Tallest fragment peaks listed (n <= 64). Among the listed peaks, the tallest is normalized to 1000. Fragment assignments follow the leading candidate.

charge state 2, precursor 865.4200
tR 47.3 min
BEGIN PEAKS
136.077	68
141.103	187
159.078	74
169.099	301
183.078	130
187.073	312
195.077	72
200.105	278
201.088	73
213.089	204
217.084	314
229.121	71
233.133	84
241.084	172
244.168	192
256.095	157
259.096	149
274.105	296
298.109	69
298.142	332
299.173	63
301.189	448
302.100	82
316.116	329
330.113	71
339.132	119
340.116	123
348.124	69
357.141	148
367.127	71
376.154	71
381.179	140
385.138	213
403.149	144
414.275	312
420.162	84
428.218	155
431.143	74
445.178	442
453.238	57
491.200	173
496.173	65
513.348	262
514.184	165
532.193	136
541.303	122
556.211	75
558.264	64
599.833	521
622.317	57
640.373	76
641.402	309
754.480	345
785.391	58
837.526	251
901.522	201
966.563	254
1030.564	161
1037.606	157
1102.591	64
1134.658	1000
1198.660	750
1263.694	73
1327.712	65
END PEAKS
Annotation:
244.168	y2
301.189	y3
414.275	y4
513.348	y5
641.402	y6
901.522	y8
1030.564	y9
1198.660	y11
599.833	y11^2
1327.712	y12
217.084	b2
274.105	b3
403.149	b4
532.193	b5
837.526	y8-CH4SO
966.563	y9-CH4SO
1037.606	y10-CH4SO
1134.658	y11-CH4SO
256.095	b3-H2O
385.138	b4-H2O
514.184	b5-H2O
141.103	internal PA-CO
159.078	internal GE-CO
169.099	internal PA
183.078	internal AE-H2O
187.073	internal GE
201.088	internal AE
241.084	internal EE-H2O
259.096	internal EE
298.142	internal EPA
302.100	internal DGE
316.116	internal GEE
330.113	internal AEM[Oxidation]-H2O
348.124	internal AEM[Oxidation]
431.143	internal DGEE
445.178	internal PAEM[Oxidation]
558.264	internal PAEM[Oxidation]I
Peptide: TDGEEPAEM[Oxidation]IQVLGPK (confident)
Elemental formula: C73H120N18O28S | Monoisotopic mass: 1728.8240 Da | Mass error: +0.8 ppm | Explained intensity: 75% | Backbone bonds with an ion: 11 of 15

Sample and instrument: Species sampled: Homo sapiens. Ions fragmented via HCD.